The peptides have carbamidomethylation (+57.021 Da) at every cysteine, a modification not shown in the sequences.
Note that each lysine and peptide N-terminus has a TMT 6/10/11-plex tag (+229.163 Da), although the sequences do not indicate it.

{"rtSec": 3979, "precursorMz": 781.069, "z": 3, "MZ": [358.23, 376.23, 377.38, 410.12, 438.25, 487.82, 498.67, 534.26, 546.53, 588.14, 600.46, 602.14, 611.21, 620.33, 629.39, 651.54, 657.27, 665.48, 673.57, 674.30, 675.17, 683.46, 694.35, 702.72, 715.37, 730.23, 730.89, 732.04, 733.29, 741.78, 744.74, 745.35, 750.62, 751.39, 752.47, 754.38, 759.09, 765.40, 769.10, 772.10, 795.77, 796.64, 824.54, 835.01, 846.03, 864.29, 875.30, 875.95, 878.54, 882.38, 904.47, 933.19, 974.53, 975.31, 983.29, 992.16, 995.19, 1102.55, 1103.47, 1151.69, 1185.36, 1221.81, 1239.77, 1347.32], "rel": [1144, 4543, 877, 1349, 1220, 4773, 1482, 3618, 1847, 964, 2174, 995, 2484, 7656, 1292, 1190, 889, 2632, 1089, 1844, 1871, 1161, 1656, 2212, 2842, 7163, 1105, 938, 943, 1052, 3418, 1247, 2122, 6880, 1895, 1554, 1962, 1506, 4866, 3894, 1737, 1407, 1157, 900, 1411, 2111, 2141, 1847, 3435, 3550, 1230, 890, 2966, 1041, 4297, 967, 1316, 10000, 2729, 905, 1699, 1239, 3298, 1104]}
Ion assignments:
376.23  y1 +K
534.26  y3 +GT
694.35  y4 +C
751.39  y5 +G
882.38  y6 +M
1239.77  y9 +PFL
620.33  y9^2
992.16  y16^2
875.30  b6
487.82  b7^2 +V
1102.55  b8 +Q
600.46  b9^2 +P
674.30  b10^2 +F
730.23  b11^2 +L
824.54  b13^2 +MG
904.47  b14^2 +C
933.19  b15^2 +G
983.29  b16^2 +T
358.23  y1-18
974.53  b7 or b16-18^2
377.38  y1+i
752.47  y5+i
1103.47  b8+i
Peptide matches:
  ENSSEVVQPFLMGCGTK | confident, 99%
Modifications: only the fixed ones; Monoisotopic mass: 2340.1859 Da; Intensity explained: 52%; Bond coverage: 12 of 16; Order not fixed by the main ion series: N2-V6

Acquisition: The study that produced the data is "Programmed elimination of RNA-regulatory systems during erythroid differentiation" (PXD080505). Organisms in this study: Homo sapiens and Mus musculus. Experimental condition: material: sorted blood reticulocytes; method: TMT multiplexed, SPS-MS3 with FAIMS; fraction: BPRP fraction 06. Digest: trypsin. Fragmentation technique: CID. Fragment masses are of low resolution, good to about 0.5 m/z.